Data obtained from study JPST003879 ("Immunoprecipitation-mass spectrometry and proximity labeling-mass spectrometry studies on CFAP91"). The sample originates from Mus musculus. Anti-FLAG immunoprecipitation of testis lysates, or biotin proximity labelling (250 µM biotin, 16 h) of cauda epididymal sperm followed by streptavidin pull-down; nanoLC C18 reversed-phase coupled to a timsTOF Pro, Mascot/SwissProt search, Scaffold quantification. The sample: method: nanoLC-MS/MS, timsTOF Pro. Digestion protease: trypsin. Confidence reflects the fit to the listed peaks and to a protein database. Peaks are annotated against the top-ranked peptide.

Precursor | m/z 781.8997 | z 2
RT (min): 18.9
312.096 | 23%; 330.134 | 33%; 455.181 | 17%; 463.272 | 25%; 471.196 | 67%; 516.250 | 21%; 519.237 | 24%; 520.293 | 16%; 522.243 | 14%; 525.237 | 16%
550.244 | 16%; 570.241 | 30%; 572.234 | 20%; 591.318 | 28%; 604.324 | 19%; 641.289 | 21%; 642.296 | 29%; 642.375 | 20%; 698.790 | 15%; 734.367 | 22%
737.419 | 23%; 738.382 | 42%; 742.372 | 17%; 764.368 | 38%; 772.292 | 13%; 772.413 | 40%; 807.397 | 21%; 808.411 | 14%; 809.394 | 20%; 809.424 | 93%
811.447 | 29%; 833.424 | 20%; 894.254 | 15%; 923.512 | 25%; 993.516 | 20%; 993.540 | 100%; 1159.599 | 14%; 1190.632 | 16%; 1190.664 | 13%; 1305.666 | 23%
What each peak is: 591.318: y5+; 738.382: y6+; 809.424: y7+; 993.540: y9+; 570.241: b5+; 641.289: b6+; 807.397: b8-H2O+
ID: [Carbamidomethyl]-SNDPVALAFAEMLK
How sure: 30%
Other contenders: other (70%)
Measured neutral mass: 1561.785 Da